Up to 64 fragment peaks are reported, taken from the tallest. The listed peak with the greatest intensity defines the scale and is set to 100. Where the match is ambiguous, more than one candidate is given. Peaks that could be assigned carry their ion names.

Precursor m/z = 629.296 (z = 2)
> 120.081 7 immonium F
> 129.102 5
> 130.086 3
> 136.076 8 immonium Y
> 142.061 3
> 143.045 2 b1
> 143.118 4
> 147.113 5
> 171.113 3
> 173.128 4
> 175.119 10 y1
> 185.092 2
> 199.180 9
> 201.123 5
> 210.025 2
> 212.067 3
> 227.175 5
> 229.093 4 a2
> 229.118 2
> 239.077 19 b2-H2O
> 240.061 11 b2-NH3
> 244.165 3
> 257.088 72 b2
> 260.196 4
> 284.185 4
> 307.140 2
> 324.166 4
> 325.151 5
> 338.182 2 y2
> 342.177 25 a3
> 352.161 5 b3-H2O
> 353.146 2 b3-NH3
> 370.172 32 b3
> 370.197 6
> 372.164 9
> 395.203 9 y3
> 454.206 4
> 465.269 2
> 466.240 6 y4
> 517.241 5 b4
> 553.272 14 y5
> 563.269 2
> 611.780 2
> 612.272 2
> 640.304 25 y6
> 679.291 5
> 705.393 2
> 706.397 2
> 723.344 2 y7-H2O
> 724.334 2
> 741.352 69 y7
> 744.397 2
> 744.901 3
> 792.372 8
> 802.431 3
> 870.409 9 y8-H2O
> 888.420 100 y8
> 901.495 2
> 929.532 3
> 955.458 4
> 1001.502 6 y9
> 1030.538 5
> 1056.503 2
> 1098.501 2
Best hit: (fo)-NNLFTSSAGYR 80% / something else 20%

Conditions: The sample was prepared from Homo sapiens. Protease used: trypsin. Measurements were performed with Orbitrap Fusion Lumos as the instrument.